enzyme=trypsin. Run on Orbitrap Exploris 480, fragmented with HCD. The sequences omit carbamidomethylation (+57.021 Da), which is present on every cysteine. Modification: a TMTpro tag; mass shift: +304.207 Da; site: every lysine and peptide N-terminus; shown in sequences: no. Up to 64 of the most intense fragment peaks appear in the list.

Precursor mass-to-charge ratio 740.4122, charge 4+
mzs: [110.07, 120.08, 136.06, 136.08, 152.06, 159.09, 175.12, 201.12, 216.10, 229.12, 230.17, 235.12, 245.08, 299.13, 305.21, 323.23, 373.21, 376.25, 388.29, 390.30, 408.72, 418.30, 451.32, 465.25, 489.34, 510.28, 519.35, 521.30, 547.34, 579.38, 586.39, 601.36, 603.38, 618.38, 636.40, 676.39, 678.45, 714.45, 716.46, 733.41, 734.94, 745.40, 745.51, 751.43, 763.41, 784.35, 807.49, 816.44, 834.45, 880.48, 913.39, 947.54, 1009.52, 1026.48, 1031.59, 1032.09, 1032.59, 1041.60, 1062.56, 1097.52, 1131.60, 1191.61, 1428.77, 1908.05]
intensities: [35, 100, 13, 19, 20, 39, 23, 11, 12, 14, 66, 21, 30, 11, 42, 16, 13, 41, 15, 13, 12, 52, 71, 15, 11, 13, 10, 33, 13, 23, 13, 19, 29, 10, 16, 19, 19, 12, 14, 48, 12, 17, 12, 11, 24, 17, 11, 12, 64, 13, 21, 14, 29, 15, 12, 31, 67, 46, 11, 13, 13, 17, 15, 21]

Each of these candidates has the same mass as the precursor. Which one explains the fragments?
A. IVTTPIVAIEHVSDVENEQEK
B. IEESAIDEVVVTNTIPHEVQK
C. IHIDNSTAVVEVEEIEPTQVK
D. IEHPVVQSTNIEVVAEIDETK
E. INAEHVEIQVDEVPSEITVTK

Best fit: B
The counts of b and y ions that match are 2 for A, 14 for B, 3 for C, 3 for D and 3 for E.

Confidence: near certain
Annotated peaks: 451.32 y1 | 579.38 y2 | 678.45 y3 | 807.49 y4 | 1041.60 y6 | 521.30 y6 2+ | 418.30 b1 | 547.34 b2 | 676.39 b3 | 763.41 b4 | 834.45 b5 | 947.54 b6 | 1062.56 b7 | 1191.61 b8 | 745.40 b4-H2O | 816.44 b5-H2O | 390.30 a1 | 519.35 a2 | 110.07 H immonium | 305.21 intact tag
Further peaks fit a co-eluting peptide: ITLLWRPPADDGGAK [z=3] - 636.40 y4 | 745.51 b4 | 751.43 y5 | 1131.60 y9